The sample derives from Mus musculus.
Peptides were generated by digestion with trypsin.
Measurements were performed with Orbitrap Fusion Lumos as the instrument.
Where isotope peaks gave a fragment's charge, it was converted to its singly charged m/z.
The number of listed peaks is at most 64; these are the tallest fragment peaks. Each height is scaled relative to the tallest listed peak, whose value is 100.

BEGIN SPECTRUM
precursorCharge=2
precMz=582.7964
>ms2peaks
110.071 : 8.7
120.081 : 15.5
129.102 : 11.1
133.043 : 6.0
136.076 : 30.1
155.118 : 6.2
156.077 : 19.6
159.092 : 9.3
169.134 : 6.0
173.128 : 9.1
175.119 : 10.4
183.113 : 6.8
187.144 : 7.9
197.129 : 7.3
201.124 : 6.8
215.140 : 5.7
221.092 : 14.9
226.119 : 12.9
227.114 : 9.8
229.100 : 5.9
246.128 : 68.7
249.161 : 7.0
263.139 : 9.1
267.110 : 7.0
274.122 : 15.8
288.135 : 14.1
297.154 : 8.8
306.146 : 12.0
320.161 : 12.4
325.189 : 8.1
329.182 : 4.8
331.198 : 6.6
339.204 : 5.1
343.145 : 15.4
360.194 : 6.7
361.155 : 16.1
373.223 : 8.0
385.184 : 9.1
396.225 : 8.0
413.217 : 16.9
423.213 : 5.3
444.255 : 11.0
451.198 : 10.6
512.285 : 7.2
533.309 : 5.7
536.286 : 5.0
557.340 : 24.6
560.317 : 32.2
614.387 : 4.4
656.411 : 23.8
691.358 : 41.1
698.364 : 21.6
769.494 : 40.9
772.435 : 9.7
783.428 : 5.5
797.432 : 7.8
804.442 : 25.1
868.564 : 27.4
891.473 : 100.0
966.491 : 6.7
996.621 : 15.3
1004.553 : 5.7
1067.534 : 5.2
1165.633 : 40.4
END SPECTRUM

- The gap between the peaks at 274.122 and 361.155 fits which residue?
  Measured gap 87.033 versus residue mass 87.032: a match to serine (S).

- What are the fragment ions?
  133.043 a1, 175.119 y1, 246.128 a2, 274.122 b2, 329.182 internal-TNI, 343.145 b3-H2O, 361.155 b3, 560.317 y5, 691.358 y6, 804.442 y7, 891.473 y8, 1004.553 y9

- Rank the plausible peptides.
  C[+57.0215]LSLMGTNIR
Match confidence: 0.99

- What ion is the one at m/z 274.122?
  The peak at m/z 274.122 is the ion b2, which here means the first 2 residues (CL), charge 1+.

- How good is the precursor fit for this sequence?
  That is an error of -0.7 ppm, since the calculated m/z is 582.7968.